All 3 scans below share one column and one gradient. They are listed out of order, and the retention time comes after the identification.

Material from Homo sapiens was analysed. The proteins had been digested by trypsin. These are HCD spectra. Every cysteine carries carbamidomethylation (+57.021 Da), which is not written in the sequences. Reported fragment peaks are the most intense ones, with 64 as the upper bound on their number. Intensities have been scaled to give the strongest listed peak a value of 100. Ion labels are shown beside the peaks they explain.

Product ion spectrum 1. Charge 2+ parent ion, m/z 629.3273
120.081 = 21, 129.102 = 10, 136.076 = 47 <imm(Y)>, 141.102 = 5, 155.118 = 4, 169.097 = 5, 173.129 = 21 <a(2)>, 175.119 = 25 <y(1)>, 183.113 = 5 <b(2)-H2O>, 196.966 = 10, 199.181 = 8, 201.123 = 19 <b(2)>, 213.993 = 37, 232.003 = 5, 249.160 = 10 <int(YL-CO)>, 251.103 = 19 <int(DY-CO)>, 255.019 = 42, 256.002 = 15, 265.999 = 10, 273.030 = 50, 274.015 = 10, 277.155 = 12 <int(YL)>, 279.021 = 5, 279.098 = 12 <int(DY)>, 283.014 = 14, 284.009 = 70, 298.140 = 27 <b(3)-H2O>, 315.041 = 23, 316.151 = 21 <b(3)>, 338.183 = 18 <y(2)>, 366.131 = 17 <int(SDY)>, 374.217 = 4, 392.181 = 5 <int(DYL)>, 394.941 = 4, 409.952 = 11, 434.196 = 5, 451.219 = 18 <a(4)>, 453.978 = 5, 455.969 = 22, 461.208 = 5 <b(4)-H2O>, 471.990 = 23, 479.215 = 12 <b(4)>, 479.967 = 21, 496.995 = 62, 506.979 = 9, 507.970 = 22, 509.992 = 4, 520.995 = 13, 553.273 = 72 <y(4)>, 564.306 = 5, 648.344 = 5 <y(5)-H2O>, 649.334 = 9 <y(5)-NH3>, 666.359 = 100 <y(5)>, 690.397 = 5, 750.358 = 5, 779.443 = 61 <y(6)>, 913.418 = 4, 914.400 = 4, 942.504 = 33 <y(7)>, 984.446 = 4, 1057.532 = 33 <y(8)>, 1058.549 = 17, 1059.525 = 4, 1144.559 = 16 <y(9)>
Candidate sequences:
#1 LSDYLLTNYR (confidence 99%)
RT: 59.6 min

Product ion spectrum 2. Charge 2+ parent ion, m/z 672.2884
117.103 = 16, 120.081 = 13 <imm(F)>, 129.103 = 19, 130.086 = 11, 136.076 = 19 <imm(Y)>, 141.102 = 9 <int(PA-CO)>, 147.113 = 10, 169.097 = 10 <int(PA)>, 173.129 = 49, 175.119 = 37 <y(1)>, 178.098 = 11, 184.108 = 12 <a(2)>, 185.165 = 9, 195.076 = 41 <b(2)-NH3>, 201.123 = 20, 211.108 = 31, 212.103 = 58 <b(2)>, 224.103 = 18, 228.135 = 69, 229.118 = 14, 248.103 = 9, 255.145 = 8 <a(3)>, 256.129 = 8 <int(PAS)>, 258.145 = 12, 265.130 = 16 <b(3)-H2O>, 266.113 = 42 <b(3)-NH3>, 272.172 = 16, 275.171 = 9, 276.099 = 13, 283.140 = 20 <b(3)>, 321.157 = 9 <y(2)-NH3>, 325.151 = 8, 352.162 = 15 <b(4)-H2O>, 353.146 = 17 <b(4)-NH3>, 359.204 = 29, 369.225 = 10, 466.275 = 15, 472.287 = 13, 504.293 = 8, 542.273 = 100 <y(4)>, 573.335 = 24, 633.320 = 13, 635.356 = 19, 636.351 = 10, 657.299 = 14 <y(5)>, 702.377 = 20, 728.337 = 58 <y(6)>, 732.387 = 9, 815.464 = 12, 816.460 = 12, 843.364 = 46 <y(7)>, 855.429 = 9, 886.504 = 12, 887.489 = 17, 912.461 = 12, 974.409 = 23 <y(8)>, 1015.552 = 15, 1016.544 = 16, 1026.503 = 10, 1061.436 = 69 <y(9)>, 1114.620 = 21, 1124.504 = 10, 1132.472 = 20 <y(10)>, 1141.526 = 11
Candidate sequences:
#1 NPASMDADGFYR (confidence 99%)
RT: 43.1 min

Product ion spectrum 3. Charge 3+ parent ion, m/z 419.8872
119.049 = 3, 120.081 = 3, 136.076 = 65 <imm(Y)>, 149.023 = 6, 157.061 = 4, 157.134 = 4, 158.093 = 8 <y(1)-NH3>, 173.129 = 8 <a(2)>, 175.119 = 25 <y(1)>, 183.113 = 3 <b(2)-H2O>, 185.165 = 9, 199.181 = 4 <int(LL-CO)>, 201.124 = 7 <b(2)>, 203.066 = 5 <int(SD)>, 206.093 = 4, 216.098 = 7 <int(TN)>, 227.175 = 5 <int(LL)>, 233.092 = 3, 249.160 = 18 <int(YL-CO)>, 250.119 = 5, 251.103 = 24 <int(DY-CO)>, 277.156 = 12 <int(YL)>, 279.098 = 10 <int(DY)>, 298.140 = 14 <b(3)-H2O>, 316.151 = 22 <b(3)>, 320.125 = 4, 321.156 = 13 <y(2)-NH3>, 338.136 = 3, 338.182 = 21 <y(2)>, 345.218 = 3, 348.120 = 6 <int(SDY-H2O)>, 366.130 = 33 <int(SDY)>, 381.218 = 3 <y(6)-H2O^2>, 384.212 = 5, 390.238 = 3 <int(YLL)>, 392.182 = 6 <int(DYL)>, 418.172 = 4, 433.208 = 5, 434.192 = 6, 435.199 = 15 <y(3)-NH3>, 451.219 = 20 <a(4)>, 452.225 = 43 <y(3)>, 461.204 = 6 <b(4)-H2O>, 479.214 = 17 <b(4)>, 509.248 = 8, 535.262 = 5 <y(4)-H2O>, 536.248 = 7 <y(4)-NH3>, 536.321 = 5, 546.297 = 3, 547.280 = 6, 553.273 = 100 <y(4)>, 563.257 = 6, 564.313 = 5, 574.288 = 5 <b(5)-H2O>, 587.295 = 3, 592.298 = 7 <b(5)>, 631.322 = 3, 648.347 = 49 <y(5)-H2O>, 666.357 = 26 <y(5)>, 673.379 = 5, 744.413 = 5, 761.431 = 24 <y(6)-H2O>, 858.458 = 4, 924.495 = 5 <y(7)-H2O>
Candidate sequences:
#1 LSDYLLTNYR (confidence 99%)
RT: 52.1 min